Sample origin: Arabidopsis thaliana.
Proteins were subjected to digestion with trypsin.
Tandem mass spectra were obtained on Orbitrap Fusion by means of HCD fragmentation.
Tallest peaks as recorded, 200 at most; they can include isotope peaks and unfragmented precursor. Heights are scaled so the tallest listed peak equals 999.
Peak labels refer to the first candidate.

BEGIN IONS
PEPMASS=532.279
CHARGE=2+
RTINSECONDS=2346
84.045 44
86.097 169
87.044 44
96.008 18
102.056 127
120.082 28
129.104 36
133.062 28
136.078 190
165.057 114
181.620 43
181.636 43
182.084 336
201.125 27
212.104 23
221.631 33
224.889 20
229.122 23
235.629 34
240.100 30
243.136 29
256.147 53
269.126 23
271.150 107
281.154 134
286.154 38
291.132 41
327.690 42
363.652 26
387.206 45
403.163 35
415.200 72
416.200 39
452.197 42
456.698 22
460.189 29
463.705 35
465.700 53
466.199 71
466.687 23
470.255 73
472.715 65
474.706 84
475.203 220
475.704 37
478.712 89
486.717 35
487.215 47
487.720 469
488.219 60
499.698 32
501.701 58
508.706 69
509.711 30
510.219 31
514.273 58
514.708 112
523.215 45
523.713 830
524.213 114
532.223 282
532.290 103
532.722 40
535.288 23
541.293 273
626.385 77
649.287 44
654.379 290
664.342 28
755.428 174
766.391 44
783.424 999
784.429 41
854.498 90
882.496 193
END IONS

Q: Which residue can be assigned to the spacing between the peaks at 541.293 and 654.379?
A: Gap 113.086: leucine or isoleucine (L/I), residue mass 113.084.

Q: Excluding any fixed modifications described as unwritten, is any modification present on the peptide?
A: No, nothing to report.

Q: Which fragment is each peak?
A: 182.08 = y(1); 281.15 = y(2); 470.26 = b(4); 235.63 = b(4) 2+; 541.29 = b(5); 271.15 = b(5) 2+; 654.38 = b(6); 327.69 = b(6) 2+; 783.42 = b(7); 882.50 = b(8); 766.39 = b(7)-NH3; 626.39 = a(6); 755.43 = a(7); 854.50 = a(8); 532.29 = precursor 2+; 201.13 = EV-CO internal; 229.12 = EV internal; 243.14 = LE internal; 84.05 = imm E-H2O; 86.10 = imm L/I; 102.06 = imm E; 136.08 = imm Y; 784.43 = b(7) iso1

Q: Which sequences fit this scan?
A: RANQALEVY (prob. 98%)

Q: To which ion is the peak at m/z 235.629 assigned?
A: m/z 235.629 is assigned as b(4) 2+, that is, the first 4 residues (RANQ), charge 2+.

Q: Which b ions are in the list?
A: b4, b5, b6, b7 and b8.